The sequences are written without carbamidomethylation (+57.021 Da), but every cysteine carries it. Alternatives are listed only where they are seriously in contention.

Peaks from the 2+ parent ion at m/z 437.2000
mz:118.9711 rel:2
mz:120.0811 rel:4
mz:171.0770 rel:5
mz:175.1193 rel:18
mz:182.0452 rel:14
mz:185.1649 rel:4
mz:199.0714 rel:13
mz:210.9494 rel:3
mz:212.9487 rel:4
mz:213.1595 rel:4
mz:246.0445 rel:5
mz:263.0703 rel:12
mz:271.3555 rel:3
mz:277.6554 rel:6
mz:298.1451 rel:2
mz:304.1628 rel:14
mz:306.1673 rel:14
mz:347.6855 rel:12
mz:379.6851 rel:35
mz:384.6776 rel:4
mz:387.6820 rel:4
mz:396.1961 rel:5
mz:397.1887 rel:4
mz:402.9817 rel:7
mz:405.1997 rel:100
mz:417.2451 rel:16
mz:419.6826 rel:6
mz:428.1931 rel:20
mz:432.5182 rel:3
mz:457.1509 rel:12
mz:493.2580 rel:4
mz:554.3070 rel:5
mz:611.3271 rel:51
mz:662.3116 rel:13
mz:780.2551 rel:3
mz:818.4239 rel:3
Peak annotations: 175.1193 -> y1 +R, 304.1628 -> y2 +E, 417.2451 -> y3 +L, 554.3070 -> y4 +H, 277.6554 -> y4^2, 611.3271 -> y5 +G, 306.1673 -> y5^2, 379.6851 -> y6^2 +M[+15.9949], 263.0703 -> b2 +DM[+15.9949], 457.1509 -> b4 +GH, 347.6855 -> y6-64^2, 199.0714 -> b2-64, 405.1997 -> prec-64^2, 428.1931 -> prec-18^2
Peptide call: DM[+15.9949]GHLER
P(correct): 99%
Also possible: -
PTMs: oxidation on M2
Chemical formula: C34H56N12O13S
Monoisotopic mass: 872.3811 Da
Cleavages seen: 6 of 6
Precursor neutral mass: 872.385 Da
Order taken from the database: none

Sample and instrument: Sample origin: Homo sapiens. The peptides result from digestion with trypsin. Method used for fragmentation: HCD.